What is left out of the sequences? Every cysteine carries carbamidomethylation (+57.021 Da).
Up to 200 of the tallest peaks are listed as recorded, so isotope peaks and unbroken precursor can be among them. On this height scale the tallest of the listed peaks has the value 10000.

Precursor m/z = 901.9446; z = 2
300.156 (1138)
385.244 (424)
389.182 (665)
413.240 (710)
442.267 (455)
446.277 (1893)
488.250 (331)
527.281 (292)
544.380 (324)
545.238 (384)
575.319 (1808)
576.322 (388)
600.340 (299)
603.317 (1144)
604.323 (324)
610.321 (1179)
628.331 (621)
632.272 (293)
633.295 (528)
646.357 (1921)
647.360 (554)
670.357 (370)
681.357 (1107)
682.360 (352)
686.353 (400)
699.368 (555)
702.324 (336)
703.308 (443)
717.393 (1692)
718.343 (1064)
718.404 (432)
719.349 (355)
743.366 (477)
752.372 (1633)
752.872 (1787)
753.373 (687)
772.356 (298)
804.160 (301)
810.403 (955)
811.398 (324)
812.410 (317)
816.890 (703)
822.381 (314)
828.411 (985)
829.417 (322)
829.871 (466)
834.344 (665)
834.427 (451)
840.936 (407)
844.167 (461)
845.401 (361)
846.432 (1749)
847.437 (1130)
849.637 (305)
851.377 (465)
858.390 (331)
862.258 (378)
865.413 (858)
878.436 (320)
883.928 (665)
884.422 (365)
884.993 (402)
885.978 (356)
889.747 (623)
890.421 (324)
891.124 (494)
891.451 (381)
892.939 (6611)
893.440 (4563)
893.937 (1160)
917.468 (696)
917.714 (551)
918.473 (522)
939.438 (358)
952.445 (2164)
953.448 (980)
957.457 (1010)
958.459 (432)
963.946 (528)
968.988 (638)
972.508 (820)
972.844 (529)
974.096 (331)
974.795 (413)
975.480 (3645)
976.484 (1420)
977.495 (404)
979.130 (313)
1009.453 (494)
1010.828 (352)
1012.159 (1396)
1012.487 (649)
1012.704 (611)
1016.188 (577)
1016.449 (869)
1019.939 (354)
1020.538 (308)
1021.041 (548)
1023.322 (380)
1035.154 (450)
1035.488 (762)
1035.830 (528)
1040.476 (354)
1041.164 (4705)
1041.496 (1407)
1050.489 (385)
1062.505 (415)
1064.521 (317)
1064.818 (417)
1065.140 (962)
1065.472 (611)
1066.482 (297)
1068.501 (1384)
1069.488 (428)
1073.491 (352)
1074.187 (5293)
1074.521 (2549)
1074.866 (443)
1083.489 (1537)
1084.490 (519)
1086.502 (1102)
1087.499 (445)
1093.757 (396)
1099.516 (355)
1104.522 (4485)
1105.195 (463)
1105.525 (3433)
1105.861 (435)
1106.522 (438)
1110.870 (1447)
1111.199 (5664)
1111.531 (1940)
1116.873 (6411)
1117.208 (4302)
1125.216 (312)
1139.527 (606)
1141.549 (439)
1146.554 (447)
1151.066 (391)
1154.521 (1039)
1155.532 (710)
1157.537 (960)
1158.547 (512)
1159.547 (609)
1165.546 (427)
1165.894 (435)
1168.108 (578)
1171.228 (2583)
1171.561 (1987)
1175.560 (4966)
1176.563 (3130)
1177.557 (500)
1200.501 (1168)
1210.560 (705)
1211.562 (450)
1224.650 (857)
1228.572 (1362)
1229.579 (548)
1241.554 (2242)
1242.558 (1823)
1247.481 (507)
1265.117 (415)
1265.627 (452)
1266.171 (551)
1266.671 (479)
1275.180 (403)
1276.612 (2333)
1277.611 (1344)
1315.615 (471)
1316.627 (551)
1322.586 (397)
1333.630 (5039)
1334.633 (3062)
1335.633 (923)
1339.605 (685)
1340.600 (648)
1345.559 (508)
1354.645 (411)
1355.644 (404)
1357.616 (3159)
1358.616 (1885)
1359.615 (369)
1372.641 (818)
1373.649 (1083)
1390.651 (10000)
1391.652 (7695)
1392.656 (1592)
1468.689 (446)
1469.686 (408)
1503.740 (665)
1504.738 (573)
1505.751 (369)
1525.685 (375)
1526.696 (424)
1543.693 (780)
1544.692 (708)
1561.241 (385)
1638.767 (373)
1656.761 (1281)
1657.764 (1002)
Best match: IGEIGGTAEEEAAEWIK (99%)
Monoisotopic mass: 1801.8734 Da
Mass error: +0.7 ppm
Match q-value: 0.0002
From protein: Succinate--CoA ligase [ADP-forming] subunit alpha (sucD, P66866)
Protein positions: 207-223
Neutral mass: 1801.875 Da
Termini: one end was not made by the enzyme
Stretches of unproven order: I16-K17
Peak identities: 446.277 y3, 575.319 y4, 646.357 y5, 717.393 y6, 846.432 y7, 975.480 y8, 1104.522 y9, 1175.560 y10, 1276.612 y11, 1333.630 y12, 1390.651 y13, 1503.740 y14, 752.372 y14(2+), 816.890 y15(2+), 845.401 y16(2+), 300.156 b3, 413.240 b4, 527.281 b6, 628.331 b7, 699.368 b8, 828.411 b9, 957.457 b10, 1086.502 b11, 1157.537 b12, 1228.572 b13, 1357.616 b14, 1543.693 b15, 1315.615 y12-H2O, 1372.641 y13-H2O, 743.366 y14-H2O(2+), 610.321 b7-H2O, 681.357 b8-H2O, 810.403 b9-H2O, 939.438 b10-H2O, 1139.527 b12-H2O, 1210.560 b13-H2O, 1339.605 b14-H2O, 1525.685 b15-H2O, 1638.767 b16-H2O, 385.244 a4, 600.340 a7, 892.939 parent-H2O(2+), 576.322 y4+i, 647.360 y5+i, 682.360 b8-H2O+i, 752.872 y14(2+)+i, 753.373 y14(2+)+2i, 829.417 b9+i, 847.437 y7+i, 893.440 parent-H2O(2+)+i, 893.937 parent-H2O(2+)+2i, 958.459 b10+i, 976.484 y8+i, 977.495 y8+2i, 1087.499 b11+i, 1105.525 y9+i, 1106.522 y9+2i, 1158.547 b12+i, 1159.547 b12+2i, 1176.563 y10+i, 1177.557 y10+2i, 1211.562 b13-H2O+i, 1229.579 b13+i, 1277.611 y11+i, 1316.627 y12-H2O+i, 1334.633 y12+i, 1335.633 y12+2i, 1340.600 b14-H2O+i, 1358.616 b14+i, 1359.615 b14+2i, 1373.649 y13-H2O+i, 1391.652 y13+i, 1392.656 y13+2i, 1504.738 y14+i, 1505.751 y14+2i, 1526.696 b15-H2O+i, 1544.692 b15+i

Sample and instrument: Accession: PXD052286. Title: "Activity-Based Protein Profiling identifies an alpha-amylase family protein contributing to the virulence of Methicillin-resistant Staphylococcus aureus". The analysed material came from Staphylococcus aureus. Digest: trypsin. How were the spectra acquired? On LTQ Orbitrap, using CID.